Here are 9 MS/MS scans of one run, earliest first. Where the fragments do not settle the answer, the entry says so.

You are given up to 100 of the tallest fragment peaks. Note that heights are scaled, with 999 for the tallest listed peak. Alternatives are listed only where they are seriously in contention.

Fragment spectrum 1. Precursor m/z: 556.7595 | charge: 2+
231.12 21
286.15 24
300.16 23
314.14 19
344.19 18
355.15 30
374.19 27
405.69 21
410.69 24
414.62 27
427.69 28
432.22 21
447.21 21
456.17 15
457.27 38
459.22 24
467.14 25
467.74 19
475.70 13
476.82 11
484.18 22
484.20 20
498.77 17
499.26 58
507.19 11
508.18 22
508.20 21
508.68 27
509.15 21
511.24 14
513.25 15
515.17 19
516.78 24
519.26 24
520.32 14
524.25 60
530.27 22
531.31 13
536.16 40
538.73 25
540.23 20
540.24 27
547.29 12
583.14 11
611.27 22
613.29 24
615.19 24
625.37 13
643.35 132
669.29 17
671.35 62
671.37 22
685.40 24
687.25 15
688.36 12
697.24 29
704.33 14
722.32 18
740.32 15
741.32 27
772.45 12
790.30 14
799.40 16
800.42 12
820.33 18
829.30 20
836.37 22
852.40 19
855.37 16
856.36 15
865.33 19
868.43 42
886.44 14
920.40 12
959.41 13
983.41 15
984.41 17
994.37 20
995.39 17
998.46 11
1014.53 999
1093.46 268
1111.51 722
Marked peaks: {"669.29": "y5", "740.32": "y6", "671.35": "b6", "799.40": "b7", "344.19": "y3-H3PO4", "457.27": "y4-H3PO4", "722.32": "y6-H2O", "868.43": "b8-H3PO4", "643.35": "a6"}
Putative peptide: RSEANLQS[+79.9663]K (good)
Formula: C41H74N15O19P; Protein: P2Y purinoceptor 1 (P2RY1, P47900)

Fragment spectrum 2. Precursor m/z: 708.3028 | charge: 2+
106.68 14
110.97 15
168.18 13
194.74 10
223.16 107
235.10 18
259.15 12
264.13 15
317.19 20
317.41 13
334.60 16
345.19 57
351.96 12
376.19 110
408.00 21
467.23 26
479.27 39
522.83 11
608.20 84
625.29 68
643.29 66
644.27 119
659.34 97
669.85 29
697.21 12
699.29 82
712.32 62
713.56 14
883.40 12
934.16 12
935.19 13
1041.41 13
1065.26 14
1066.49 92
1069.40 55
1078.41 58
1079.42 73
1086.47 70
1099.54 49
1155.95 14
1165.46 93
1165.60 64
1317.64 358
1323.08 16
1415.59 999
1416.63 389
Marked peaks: {"1078.41": "y9", "1165.46": "y10", "467.23": "b4", "625.29": "b6", "1069.40": "b9", "223.16": "a2", "1041.41": "a9", "699.29": "parent-H2O 2+", "1415.59": "parent"}
Putative peptide: HLSEGTNSY[+79.9663]ATR (fair)

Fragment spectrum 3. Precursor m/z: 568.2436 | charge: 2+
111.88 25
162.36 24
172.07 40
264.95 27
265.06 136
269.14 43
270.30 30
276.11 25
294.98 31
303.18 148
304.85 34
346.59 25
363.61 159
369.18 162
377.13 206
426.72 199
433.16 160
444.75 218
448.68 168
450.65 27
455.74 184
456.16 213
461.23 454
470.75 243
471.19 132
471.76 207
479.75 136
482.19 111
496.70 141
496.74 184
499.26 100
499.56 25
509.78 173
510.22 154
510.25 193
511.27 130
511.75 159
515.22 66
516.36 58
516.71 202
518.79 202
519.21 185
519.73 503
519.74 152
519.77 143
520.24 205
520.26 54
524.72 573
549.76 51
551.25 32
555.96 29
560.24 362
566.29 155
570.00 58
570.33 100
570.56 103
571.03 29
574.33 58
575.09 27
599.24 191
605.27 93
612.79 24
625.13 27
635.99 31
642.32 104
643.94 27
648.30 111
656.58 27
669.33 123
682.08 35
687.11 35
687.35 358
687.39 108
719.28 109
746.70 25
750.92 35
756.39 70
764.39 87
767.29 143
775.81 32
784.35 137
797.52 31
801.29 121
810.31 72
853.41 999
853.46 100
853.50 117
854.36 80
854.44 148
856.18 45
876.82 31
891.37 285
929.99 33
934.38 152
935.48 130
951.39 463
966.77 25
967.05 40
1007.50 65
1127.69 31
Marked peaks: {"303.18": "y2", "687.35": "y6", "854.36": "y7", "951.39": "y8", "524.72": "y9 2+", "669.33": "y6-H2O", "853.41": "y8-H3PO4", "934.38": "y8-NH3"}
Putative peptide: SPPS[+79.9663]PATDQR (good)
Formula: C43H71N14O20P; Protein: Capping protein, Arp2/3 and myosin-I linker protein 2 (CARMIL2, Q6F5E8)

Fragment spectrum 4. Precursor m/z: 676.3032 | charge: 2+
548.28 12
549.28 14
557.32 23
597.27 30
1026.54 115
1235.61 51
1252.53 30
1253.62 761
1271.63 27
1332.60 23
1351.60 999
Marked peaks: {"557.32": "y4", "1026.54": "y9", "597.27": "y10 2+", "548.28": "y10-H3PO4 2+", "1351.60": "parent"}
Putative peptide: SAS[+79.9663]PSVGEERPR (good)
Formula: C51H87N18O23P; Protein: PHD and RING finger domain-containing protein 1 (PHRF1, Q9P1Y6)

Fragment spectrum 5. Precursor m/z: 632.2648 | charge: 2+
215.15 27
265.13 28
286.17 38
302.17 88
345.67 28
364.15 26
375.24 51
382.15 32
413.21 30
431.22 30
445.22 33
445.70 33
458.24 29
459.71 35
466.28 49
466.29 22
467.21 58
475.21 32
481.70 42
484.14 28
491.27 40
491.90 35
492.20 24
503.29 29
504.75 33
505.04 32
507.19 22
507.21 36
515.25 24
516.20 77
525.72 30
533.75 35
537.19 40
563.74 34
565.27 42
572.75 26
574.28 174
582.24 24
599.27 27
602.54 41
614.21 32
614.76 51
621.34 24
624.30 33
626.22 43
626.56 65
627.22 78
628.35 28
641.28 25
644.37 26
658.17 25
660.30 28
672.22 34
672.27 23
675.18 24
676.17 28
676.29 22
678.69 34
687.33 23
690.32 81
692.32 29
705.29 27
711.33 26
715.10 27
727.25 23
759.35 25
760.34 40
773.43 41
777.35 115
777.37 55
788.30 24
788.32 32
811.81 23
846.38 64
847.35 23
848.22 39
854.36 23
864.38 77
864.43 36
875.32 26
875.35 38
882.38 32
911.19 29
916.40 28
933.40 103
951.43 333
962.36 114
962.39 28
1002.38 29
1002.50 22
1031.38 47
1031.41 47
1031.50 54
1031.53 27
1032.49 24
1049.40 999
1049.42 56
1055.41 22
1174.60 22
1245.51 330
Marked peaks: {"375.24": "y3", "788.30": "y6", "875.32": "y7", "962.36": "y8", "1049.40": "y9", "302.17": "b3", "1002.38": "b9", "690.32": "y6-H3PO4", "345.67": "y6-H3PO4 2+", "777.35": "y7-H3PO4", "864.38": "y8-H3PO4", "951.43": "y9-H3PO4", "1031.38": "y9-H2O", "516.20": "y9-H2O 2+", "572.75": "y10-H2O 2+", "676.29": "b7-H3PO4"}
Putative peptide: TLSSSS[+79.9663]MDLSR (good)
Formula: C46H83N14O23PS; Protein: Kinesin light chain 2 (KLC2, Q9H0B6)

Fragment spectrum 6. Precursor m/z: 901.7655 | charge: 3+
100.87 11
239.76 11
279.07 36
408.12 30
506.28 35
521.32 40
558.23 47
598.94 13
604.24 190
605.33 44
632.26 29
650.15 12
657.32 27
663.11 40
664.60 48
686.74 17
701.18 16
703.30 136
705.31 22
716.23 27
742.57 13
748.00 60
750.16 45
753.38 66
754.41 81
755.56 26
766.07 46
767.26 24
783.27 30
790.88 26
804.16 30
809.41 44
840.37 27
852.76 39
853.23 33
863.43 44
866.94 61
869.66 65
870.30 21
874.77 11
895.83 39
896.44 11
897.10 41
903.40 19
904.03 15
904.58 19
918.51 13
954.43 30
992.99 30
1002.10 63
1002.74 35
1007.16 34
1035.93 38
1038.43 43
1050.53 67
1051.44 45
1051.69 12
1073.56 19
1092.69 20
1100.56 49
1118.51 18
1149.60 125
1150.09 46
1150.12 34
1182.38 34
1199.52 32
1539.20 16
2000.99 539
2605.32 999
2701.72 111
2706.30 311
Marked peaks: {"1073.56": "y10", "753.38": "y14 2+", "2000.99": "y19", "1050.53": "y20 2+", "766.07": "y22 3+", "279.07": "b2", "408.12": "b3", "604.24": "b5", "703.30": "b6", "605.33": "b6-H3PO4", "954.43": "b9-H2O", "1100.56": "b11-H3PO4"}
Putative peptide: T[+79.9663]PEPVVPTAPEPHPTTSTDQPVTPK (good)
Formula: C116H184N29O43P; Protein: Mediator of DNA damage checkpoint protein 1 (MDC1, Q14676)

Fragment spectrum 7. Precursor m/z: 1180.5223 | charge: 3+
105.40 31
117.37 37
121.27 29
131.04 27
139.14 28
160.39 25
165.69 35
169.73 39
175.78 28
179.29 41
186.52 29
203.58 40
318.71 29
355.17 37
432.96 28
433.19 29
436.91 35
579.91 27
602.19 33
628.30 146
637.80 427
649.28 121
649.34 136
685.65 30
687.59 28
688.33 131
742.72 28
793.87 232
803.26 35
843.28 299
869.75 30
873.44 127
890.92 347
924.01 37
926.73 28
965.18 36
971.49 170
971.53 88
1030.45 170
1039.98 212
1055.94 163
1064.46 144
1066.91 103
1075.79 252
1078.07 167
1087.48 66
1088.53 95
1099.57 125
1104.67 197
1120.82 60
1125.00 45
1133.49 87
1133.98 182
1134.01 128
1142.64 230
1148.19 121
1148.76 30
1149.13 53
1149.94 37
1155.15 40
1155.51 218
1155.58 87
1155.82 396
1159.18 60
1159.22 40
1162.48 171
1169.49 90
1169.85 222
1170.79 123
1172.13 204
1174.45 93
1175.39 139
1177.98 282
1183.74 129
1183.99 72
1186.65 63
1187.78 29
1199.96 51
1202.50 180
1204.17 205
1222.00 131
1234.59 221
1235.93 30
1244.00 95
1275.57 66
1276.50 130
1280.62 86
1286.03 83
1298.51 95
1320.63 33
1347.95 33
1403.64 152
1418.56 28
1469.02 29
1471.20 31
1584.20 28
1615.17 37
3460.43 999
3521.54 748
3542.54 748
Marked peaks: {"649.28": "y5", "1064.46": "y9", "637.80": "y11 2+", "793.87": "y14 2+", "890.92": "y16 2+", "971.49": "b10", "1099.57": "b11", "1276.50": "y22-NH3 2+", "1584.20": "y28-H2O 2+"}
Putative peptide: APVSSTESVIQSNT[+79.9663]PT[+79.9663]PPPSQPLNETAEEESR (speculative) / APVSSTESVIQS[+79.9663]NT[+79.9663]PTPPPSQPLNETAEEESR (speculative) / APVS[+79.9663]STESVIQSNT[+79.9663]PTPPPSQPLNETAEEESR (speculative) / APVSS[+79.9663]TESVIQSNT[+79.9663]PTPPPSQPLNETAEEESR (speculative)
Localization is not certain.

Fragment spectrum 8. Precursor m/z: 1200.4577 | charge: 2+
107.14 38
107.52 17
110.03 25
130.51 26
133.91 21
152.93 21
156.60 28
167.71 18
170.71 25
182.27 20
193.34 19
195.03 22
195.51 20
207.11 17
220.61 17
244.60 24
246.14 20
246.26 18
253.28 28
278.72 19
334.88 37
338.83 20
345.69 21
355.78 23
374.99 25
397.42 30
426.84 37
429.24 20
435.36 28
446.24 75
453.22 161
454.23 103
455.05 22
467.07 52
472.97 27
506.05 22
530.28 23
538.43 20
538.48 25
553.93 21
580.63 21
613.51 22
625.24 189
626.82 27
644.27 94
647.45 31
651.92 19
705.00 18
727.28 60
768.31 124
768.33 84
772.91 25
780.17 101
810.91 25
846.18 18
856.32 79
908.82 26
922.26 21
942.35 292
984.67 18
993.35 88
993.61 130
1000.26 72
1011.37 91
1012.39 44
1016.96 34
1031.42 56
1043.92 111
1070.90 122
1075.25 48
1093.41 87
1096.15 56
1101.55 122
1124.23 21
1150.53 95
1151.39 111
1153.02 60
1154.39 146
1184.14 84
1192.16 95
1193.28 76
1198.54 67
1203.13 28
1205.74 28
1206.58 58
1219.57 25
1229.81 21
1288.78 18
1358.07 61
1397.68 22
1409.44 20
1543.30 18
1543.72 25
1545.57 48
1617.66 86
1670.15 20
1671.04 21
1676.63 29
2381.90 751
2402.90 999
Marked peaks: {"768.31": "y6", "1545.57": "y12", "625.24": "b5", "942.35": "b8", "1012.39": "y8-NH3", "1011.37": "b9-H2O"}
Putative peptide: NFTM[+15.9949]DTESSVY[+79.9663]NFEGEDYR (speculative) / NFTM[+15.9949]DTESS[+79.9663]VYNFEGEDYR (speculative) / NFTM[+15.9949]DTES[+79.9663]SVYNFEGEDYR (speculative)
Localization is not certain.

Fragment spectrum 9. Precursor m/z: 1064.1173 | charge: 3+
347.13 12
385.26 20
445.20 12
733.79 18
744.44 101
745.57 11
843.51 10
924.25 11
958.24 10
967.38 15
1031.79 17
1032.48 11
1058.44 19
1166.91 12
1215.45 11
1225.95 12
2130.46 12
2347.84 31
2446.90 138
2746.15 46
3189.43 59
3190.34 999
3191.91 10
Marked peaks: {"385.26": "y3", "744.44": "y6", "843.51": "y7", "967.38": "y15 2+", "2746.15": "y24", "2347.84": "b21", "2446.90": "b22", "1058.44": "parent-NH3 3+", "3190.34": "parent"}
Putative peptide: TDEVPAGGSRSEAEDEDDEDY[+79.9663]VPYVPLR (speculative) / TDEVPAGGSRS[+79.9663]EAEDEDDEDYVPYVPLR (speculative) / TDEVPAGGS[+79.9663]RSEAEDEDDEDYVPYVPLR (speculative)
Localization is not certain.

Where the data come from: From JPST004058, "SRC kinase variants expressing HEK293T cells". The sample analysed here came from Homo sapiens. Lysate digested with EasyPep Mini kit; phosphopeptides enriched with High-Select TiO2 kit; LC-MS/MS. Recorded for this sample: strain: HEK293T; material: cell lysate; extract: TiO2 phosphopeptide enrichment. Proteins were proteolysed with trypsin.